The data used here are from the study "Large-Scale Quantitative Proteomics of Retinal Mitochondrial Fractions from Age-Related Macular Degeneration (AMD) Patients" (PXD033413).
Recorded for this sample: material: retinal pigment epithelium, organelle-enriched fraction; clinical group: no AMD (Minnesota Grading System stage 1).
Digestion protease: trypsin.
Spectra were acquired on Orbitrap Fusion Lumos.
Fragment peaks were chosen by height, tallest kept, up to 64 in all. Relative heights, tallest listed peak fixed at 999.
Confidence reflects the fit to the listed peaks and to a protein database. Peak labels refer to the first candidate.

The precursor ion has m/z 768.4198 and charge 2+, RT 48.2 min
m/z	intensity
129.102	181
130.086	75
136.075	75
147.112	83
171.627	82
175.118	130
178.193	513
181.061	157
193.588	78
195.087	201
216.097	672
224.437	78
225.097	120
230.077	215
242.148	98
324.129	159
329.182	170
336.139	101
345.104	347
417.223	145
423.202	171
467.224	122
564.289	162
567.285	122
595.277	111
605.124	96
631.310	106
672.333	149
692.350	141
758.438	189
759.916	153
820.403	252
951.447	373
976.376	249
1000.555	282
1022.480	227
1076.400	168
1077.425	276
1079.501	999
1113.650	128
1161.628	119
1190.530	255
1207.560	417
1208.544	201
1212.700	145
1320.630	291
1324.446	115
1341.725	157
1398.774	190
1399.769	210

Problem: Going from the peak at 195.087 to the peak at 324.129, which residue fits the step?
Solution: It works out to 129.042, which fits glutamate (E) (residue mass 129.043).

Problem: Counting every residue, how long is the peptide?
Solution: Number of residues: 13.

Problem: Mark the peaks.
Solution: 129.102 = y1-H2O, 130.086 = y1-NH3, 147.112 = y1, 195.087 = b2, 324.129 = b3, 423.202 = b4, 758.438 = y6, 759.916 = precursor-NH3^2+, 1000.555 = y8, 1113.650 = y9, 1161.628 = b10, 1212.700 = y10, 1398.774 = y12, 1399.769 = y12 isotope

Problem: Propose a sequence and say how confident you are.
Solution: HGEVILENIRPMK - confident
Apparently also in the isolation window: SQLQGAMQQFNQR/2 at m/z 768.37, with 175.118 = y1, 216.097 = b2, 329.182 = b3, 417.223 = y3, 564.289 = y4, 692.350 = y5, 820.403 = y6, 951.447 = y7, 1022.480 = y8, 1079.501 = y9, 1207.560 = y10